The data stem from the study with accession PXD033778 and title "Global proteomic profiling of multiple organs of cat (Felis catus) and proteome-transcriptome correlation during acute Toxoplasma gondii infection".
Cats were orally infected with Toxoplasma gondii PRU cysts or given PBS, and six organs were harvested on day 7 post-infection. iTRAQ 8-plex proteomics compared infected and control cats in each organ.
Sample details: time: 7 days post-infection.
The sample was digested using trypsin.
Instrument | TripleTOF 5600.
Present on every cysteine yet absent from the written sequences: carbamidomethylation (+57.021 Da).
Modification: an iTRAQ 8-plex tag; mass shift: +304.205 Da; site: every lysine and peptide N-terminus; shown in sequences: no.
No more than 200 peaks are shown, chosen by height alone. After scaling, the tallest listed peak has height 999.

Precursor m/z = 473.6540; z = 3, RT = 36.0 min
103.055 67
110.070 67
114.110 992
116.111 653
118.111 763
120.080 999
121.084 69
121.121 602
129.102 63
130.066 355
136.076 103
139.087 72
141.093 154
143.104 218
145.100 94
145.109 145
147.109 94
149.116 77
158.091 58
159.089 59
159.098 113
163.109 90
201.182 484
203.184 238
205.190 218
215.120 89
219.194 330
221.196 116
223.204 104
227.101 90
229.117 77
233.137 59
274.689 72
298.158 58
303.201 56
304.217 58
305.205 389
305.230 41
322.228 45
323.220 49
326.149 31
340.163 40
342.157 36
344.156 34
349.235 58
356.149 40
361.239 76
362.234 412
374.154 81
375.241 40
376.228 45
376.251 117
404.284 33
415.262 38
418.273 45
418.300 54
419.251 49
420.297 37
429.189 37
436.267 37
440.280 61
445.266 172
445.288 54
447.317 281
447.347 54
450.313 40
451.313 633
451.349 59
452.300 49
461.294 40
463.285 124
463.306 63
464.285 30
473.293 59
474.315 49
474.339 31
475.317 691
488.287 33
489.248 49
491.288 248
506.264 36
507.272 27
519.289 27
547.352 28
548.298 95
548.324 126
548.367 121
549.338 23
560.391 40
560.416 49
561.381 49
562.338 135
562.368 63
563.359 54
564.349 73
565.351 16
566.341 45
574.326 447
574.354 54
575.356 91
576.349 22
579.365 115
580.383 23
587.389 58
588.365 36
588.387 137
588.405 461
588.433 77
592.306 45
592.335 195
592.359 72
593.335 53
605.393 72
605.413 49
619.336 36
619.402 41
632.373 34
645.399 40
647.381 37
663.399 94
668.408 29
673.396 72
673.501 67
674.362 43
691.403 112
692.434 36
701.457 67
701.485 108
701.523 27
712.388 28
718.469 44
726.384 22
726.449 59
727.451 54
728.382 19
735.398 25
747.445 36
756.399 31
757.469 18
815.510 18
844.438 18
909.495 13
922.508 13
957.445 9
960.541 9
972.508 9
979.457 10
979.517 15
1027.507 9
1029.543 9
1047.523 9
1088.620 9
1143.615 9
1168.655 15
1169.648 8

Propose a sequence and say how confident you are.
  GILLIGPK (0.99)

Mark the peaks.
y1 (451.313), y2 (548.367), y2^2 (274.689), y3 (605.393), y3^2 (303.201), y4 (718.469), b1 (362.234), b2 (475.317), b3 (588.405), b4 (701.485), y3-NH3 (588.365), y4-NH3 (701.457), a2 (447.317), a3 (560.416), tag reporter (114.110), tag reporter (116.111), tag reporter (118.111), tag reporter (121.121)

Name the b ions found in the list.
b1, b2, b3 and b4.

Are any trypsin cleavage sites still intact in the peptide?
None.

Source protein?
Poly [ADP-ribose] polymerase (PARP14, A0ABI7Y3X6), residues 714 to 721.